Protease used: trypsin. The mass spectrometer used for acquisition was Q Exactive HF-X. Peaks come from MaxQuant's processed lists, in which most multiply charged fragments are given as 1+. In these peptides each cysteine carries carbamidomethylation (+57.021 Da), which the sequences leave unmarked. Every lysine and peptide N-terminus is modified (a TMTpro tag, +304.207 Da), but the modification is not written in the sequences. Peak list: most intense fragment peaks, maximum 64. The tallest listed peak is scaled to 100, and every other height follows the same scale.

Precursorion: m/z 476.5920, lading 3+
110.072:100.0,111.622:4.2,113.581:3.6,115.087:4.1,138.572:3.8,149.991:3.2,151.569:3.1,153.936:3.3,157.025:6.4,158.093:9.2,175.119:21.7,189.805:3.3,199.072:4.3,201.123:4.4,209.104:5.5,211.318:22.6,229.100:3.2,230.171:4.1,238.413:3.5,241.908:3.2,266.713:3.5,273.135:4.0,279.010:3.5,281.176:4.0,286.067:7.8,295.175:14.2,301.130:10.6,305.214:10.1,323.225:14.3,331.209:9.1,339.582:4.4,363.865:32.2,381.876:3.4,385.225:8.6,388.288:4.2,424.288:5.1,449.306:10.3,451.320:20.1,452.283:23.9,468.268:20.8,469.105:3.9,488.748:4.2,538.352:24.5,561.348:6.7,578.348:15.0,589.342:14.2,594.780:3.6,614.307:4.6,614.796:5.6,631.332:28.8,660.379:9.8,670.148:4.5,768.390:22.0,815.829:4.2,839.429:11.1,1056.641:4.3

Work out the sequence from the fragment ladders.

The precursor at m/z 476.5920, charge 3+, has a neutral mass of 1426.754 Da.

Take water plus a proton (19.018) as the start and read the y series from the C-terminus:
y1 175.119: +156.101 = R
y? 331.209: +156.090 = a gap consistent with R, or G + V
y? 468.268: +137.059 = H
y? 631.332: +163.064 = Y
y? 768.390: +137.058 = H
y? 839.429: +71.039 = A
What remains between the final y ion and the whole peptide (MH+)? 588.33 = a gap consistent with F + H, after taking off the terminal +304.21

The b ladder begins at 1.007 (a proton) and is read from the N-terminus:
b1 452.283: +451.276 = F with the terminal +304.21
b2 589.342: +137.059 = H
b3 660.379: +71.037 = A

That gives FHAHYH<156.090>R; these steps do not settle the rest.

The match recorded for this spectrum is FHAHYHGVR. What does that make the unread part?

The gap of 156.090 is GV, calculated 156.090.
Its calculated mass is 1426.754 Da, and the precursor gives 1426.754.

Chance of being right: 99%
Fragment matches:
ion	m/z
imm H	110.072
y1-NH3	158.093
y1	175.119
internal HA	209.104
internal HY-CO	273.135
b2^2+	295.175
internal HY	301.130
intact tag	305.214
y3	331.209
a1	424.288
b1	452.283
y4	468.268
y8^2+	488.748
a2	561.348
b2	589.342
y5-NH3	614.307
y5	631.332
b3	660.379
y6	768.390
y7	839.429